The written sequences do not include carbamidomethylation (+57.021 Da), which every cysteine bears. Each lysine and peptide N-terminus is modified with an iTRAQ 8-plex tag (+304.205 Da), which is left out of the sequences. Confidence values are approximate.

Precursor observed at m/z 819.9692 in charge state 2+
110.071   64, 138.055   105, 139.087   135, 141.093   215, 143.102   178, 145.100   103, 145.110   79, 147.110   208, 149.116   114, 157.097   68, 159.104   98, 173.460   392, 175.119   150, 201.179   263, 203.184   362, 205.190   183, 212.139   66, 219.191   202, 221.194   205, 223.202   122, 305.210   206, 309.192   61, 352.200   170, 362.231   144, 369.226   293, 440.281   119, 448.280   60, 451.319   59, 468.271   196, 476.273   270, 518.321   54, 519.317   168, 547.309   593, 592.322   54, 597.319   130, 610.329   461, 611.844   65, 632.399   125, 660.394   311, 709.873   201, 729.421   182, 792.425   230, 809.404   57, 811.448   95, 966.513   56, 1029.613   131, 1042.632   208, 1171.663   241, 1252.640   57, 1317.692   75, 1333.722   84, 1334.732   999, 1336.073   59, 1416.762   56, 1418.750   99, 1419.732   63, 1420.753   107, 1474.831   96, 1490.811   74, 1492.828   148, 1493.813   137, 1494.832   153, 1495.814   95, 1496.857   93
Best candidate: YEKPGSPPR (confidence 95%)
Chemical formula: C60[13C]14H119N19[15N]2O20; Theoretical neutral mass: 1637.9351 Da; Precursor mass error: -6.8 ppm; Intensity explained: 23%; Measured neutral mass: 1637.924 Da
Fragment matches:
175.119 y1
305.210 tag ion
352.200 y3-NH3
369.226 y3
440.281 a1
468.271 b1
592.322 y6-H2O
597.319 b2
610.329 y6
811.448 prec-NH3²⁺
1029.613 b3
1042.632 y7
1171.663 y8

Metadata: The sample comes from Sus scrofa domesticus. Recorded for this sample: run type: fraction series; strain: Duroc x Landrace x Large White crossbred; material: longissimus dorsi skeletal muscle; multiplexed diets: control (1.31% lysine), lysine deficiency (0.83% lysine), lysine rescue, pooled reference; fraction: 12. Cleavage enzyme: trypsin. Instrument and fragmentation method: Orbitrap Fusion, HCD.